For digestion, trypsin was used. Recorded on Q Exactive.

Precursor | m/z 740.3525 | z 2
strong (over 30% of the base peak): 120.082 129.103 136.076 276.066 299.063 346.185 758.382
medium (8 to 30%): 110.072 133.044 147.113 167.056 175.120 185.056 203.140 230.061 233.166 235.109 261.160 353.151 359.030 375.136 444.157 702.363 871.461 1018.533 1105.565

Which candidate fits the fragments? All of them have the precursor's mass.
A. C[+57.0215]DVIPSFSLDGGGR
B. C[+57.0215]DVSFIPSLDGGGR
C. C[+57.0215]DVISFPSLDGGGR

C[+57.0215]DVSFIPSLDGGGR, listed as B.

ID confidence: very high, 99%
Ion assignments: {"Imm-F": 120.082, "a1": 133.044, "y1": 175.120, "int. FI-28": 233.166, "int. SF": 235.109, "int. FI": 261.160, "b2": 276.066, "y4": 346.185, "b3": 375.136, "b4-18": 444.157, "y8": 758.382, "y9": 871.461, "y10": 1018.533, "y11": 1105.565}